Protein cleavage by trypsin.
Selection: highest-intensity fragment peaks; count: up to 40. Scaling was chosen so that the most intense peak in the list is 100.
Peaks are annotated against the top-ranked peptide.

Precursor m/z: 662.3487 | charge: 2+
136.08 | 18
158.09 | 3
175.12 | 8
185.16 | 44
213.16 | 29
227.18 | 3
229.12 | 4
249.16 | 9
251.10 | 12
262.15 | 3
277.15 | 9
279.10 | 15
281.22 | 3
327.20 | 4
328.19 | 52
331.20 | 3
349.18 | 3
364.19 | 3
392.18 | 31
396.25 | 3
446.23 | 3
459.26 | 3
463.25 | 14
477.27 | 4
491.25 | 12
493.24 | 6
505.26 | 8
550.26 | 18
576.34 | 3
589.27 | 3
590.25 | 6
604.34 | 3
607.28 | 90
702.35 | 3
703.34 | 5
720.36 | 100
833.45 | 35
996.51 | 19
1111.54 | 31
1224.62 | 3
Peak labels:
* 175.12 = y1 +R
* 262.15 = y2 +S
* 349.18 = y3 +S
* 493.24 = y5 +GS
* 550.26 = y6 +G
* 607.28 = y7 +G
* 720.36 = y8 +L
* 833.45 = y9 +I
* 996.51 = y10 +Y
* 1111.54 = y11 +N[+0.9840]
* 1224.62 = y12 +L
* 213.16 = b2 +VL
* 328.19 = b3 +N[+0.9840]
* 491.25 = b4 +Y
* 604.34 = b5 +I
* 158.09 = y1-NH3
* 589.27 = y7-H2O
* 590.25 = y7-NH3
* 702.35 = y8-H2O
* 703.34 = y8-NH3
* 185.16 = a2
* 463.25 = a4
* 576.34 = a5
* 227.18 = internal IL
* 229.12 = internal LN[+0.9840]
* 249.16 = internal YI-CO
* 251.10 = internal N[+0.9840]Y-CO
* 277.15 = internal YI
* 279.10 = internal N[+0.9840]Y
* 392.18 = internal LN[+0.9840]Y
* 505.26 = internal LN[+0.9840]YI
* 136.08 = immonium Y
Shortlist: {"VLN[+0.9840]YILGGGSSSR": "99%"}
Modified residues: deamidation on N3
Molecular formula: C57H94N16O20
Calculated monoisotopic mass: 1322.6830 Da
Precursor mass error: -0.1 ppm
Share of listed intensity explained: 96%
Backbone bonds with an ion: 11 of 12
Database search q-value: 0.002
Organism: Echinicola pacifica
Order not shown by the fragments: G9-S10